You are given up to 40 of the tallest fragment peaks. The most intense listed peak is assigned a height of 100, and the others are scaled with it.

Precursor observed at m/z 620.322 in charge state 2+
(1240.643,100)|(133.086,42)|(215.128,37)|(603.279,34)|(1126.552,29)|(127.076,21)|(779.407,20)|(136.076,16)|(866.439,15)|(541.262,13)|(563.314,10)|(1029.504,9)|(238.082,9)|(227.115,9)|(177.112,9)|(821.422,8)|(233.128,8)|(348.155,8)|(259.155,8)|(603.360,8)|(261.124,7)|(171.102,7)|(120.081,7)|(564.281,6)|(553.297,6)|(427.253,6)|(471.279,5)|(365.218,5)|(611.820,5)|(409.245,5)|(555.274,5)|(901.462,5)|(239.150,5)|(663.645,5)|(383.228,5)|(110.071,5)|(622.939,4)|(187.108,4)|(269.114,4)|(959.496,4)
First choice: IPYSPDVQIHA, 0.99
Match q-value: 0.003
From protein: ER membrane protein complex subunit 1 (EMC1, Q8N766)
Measured neutral mass: 1238.629 Da
Assigned peaks:
H immonium 110.071
Y immonium 136.076
y2 227.115
int(PYS) 348.155
int(PDVQI) 553.297
y10-NH3++ 555.274
y7 779.407
y8 866.439
y9 1029.504
y10 1126.552

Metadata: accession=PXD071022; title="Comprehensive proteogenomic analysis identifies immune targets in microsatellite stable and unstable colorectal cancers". This one is from Homo sapiens. Digestion protocol: none (no protease). Measured on Orbitrap Ascend.